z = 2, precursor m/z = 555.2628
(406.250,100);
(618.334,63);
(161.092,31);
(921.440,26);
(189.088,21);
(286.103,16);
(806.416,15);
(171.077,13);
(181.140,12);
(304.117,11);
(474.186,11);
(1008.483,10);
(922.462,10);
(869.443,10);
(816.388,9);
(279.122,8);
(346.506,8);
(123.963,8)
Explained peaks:
  161.092 a2
  171.077 b2-H2O
  181.140 y1
  189.088 b2
  286.103 b3-H2O
  304.117 b3
  406.250 y3
  474.186 b5-H2O
  618.334 y5
  806.416 y7
  921.440 y8
  1008.483 y9
Suggested sequence: TSDSTPDPQR(+6.02)
Certainty: 99%
PTMs: a heavy SILAC label on R10
Molecular formula: C37[13C]6H70N14O20
Precursor error: +1.7 ppm
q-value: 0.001
Protein match: Nuclear pore complex protein Nup98-Nup96 (NUP98, P52948)
Location: 1768-1777
Observed mass: 1108.511 Da

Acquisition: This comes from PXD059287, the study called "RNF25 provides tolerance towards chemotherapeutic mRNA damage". The sample was obtained from Homo sapiens. Conditions of this sample: strain: HAP1; material: cells; dose: 5 µM; time: 4 hours; extract: diGly (ubiquitin remnant) peptide enrichment. The digesting enzyme was trypsin. The instrument in this experiment was Q Exactive Plus; ions were fragmented by HCD.